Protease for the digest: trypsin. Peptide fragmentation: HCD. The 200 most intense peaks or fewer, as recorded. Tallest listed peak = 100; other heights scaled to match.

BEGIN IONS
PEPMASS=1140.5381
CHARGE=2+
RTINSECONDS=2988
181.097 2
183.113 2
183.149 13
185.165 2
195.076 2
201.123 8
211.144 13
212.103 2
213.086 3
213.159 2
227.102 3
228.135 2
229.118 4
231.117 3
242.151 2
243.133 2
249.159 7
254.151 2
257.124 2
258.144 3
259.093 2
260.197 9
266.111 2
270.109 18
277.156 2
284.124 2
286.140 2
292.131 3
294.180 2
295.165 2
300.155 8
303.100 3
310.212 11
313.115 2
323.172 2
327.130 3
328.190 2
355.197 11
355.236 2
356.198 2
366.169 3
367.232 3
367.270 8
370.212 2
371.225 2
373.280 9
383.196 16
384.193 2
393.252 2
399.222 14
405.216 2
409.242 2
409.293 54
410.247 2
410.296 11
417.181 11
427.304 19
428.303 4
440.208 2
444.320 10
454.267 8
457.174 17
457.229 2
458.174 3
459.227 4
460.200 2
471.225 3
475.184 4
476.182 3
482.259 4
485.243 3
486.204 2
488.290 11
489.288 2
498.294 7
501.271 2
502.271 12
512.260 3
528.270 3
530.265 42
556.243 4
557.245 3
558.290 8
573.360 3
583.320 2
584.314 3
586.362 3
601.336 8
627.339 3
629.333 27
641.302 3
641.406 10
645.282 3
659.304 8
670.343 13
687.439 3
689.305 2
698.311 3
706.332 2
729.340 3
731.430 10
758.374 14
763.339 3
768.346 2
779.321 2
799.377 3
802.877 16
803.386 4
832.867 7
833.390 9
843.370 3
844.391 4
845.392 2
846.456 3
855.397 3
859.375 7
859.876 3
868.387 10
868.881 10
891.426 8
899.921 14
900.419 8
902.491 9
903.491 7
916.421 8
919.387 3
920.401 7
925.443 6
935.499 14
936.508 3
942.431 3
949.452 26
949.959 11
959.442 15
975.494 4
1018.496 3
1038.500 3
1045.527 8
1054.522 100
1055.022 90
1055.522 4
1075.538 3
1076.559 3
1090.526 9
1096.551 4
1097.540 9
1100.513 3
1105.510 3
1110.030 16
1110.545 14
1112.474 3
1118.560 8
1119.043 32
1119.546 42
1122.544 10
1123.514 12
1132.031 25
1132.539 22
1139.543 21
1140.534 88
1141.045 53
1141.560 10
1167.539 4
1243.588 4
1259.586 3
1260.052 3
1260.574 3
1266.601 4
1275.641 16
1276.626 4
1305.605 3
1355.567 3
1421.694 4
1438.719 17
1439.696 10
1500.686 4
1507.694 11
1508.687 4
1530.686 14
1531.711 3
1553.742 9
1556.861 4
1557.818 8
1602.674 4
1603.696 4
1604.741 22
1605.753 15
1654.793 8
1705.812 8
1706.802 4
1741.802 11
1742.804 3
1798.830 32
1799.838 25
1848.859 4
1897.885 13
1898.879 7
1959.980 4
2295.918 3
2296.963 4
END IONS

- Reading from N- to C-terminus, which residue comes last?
  Lysine (K)

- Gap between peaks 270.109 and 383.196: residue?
  Spacing 113.087 -> leucine or isoleucine (L/I), residue mass 113.084.

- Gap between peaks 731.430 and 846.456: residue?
  The spacing comes out at 115.026. That corresponds to aspartate (D), residue mass 115.027.

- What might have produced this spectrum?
  [Carbamyl]-EPIVGSTDYGKDEDSAEALLK (0.90)

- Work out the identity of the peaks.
  260.197 -> y2, 270.109 -> b2, 310.212 -> internal-PIV, 355.197 -> a3, 356.198 -> a3 M+1, 367.232 -> internal-PIVG, 373.280 -> y3, 383.196 -> b3, 444.320 -> y4, 454.267 -> a4, 482.259 -> b4, 573.360 -> y5, 731.430 -> y7, 846.456 -> y8, 899.921 -> y17^2, 900.419 -> y17^2 M+1, 949.452 -> y18^2, 949.959 -> y18^2 M+1, 975.494 -> y9, 1045.527 -> y20-18^2, 1054.522 -> y20^2, 1055.022 -> y20^2 M+1, 1055.522 -> y20^2 M+2, 1090.526 -> y10, 1132.031 -> parent-17^2, 1132.539 -> parent-17^2 M+1, 1275.641 -> y12, 1305.605 -> b12, 1421.694 -> y13-17, 1438.719 -> y13, 1553.742 -> y14, 1654.793 -> y15, 1741.802 -> y16, 1742.804 -> y16 M+1, 1798.830 -> y17, 1799.838 -> y17 M+1, 1897.885 -> y18, 1898.879 -> y18 M+1